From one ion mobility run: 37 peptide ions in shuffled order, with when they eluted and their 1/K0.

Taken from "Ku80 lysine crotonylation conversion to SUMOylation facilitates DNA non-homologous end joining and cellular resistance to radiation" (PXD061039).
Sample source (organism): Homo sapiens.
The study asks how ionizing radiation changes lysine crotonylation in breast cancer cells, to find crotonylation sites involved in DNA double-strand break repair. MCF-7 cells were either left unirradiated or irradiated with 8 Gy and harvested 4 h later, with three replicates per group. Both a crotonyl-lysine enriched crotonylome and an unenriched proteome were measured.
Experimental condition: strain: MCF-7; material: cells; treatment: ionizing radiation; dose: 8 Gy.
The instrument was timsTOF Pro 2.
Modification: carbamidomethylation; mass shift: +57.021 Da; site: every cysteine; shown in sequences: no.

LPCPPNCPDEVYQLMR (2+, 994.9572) RT 55.9 min; 1/K0 = 1.157
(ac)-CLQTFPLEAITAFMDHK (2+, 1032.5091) RT 55.1 min; 1/K0 = 1.198
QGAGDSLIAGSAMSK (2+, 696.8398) RT 22.4 min; 1/K0 = 0.999
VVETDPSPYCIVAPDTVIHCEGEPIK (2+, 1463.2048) RT 54.9 min; 1/K0 = 1.353
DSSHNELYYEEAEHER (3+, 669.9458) RT 12.1 min; 1/K0 = 0.909
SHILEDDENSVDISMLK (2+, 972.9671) RT 44.4 min; 1/K0 = 1.165
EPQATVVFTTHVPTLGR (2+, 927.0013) RT 46.5 min; 1/K0 = 1.206
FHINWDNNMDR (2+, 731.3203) RT 30.2 min; 1/K0 = 1.005
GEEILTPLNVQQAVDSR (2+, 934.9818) RT 55.0 min; 1/K0 = 1.139
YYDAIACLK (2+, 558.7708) RT 32.3 min; 1/K0 = 0.887
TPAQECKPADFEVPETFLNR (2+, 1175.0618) RT 49.6 min; 1/K0 = 1.272
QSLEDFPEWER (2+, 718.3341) RT 44.7 min; 1/K0 = 0.977
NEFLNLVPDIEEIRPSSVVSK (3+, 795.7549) RT 75.8 min; 1/K0 = 0.935
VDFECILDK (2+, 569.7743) RT 47.6 min; 1/K0 = 0.895
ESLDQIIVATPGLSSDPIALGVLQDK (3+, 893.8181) RT 83.1 min; 1/K0 = 0.975
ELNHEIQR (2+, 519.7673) RT 0.8 min; 1/K0 = 0.860
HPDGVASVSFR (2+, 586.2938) RT 13.5 min; 1/K0 = 0.928
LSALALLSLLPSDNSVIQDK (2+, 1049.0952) RT 85.7 min; 1/K0 = 1.236
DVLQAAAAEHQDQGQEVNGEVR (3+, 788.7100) RT 24.0 min; 1/K0 = 0.975
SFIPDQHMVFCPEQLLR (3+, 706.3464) RT 70.5 min; 1/K0 = 0.895
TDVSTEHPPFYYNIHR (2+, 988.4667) RT 27.7 min; 1/K0 = 1.141
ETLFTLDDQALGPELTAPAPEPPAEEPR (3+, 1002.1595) RT 75.9 min; 1/K0 = 1.036
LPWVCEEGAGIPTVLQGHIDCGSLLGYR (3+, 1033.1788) RT 77.9 min; 1/K0 = 1.091
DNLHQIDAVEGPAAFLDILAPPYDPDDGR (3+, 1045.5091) RT 85.5 min; 1/K0 = 1.070
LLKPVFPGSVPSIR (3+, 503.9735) RT 46.7 min; 1/K0 = 0.799
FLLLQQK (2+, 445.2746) RT 33.2 min; 1/K0 = 0.836
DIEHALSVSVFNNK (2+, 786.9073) RT 49.3 min; 1/K0 = 1.050
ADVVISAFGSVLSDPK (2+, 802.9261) RT 58.1 min; 1/K0 = 1.099
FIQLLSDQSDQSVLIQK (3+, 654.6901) RT 59.9 min; 1/K0 = 0.941
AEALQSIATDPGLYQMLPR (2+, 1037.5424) RT 71.0 min; 1/K0 = 1.215
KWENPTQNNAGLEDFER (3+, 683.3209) RT 31.1 min; 1/K0 = 0.857
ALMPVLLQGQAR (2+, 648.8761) RT 47.8 min; 1/K0 = 0.975
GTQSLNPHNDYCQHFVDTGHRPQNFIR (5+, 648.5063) RT 25.4 min; 1/K0 = 0.919
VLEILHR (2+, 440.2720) RT 18.1 min; 1/K0 = 0.811
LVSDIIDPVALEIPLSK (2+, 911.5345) RT 80.8 min; 1/K0 = 1.150
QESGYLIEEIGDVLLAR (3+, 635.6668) RT 85.2 min; 1/K0 = 0.940
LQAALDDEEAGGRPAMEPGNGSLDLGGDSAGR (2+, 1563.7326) RT 42.0 min; 1/K0 = 1.363